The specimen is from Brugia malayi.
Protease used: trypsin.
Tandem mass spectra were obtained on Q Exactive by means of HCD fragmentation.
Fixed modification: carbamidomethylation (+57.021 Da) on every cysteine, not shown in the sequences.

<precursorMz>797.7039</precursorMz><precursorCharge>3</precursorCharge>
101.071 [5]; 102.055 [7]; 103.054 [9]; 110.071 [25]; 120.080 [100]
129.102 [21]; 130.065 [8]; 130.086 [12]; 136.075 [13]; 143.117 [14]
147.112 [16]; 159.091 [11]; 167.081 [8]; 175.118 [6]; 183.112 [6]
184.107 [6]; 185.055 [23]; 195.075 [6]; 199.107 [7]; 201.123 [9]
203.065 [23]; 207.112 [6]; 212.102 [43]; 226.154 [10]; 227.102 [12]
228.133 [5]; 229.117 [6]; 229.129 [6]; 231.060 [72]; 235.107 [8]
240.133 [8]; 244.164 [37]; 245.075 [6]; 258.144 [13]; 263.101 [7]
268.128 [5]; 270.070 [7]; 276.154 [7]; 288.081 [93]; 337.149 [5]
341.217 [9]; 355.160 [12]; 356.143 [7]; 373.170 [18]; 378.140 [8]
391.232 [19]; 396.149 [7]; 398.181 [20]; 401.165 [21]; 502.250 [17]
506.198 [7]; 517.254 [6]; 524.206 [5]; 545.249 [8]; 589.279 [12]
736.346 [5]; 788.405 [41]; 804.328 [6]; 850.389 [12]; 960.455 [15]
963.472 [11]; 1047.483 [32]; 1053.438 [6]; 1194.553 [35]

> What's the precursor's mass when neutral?
(m/z − 1.00728) × 3 = 2390.090 Da.

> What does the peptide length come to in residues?
Peptide length = 20 residues.

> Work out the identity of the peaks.
101.07: imm Q
102.06: a1+
110.07: imm H
120.08: imm F
129.10: y1-H2O+
130.09: y1-NH3+
147.11: y1+
258.14: y2-H2O+
276.15: y2+
341.22: int(ILN)
356.14: int(PEE)
378.14: b3-H2O+
396.15: b3+
502.25: y4+
506.20: b4-H2O+
524.21: b4+
589.28: y5+
736.35: y6+
850.39: y7+
963.47: y8+
1053.44: b9+

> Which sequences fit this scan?
EEHQLTDEAFDILNFSPEEK
ID confidence: high
Lower-ranked matches: none close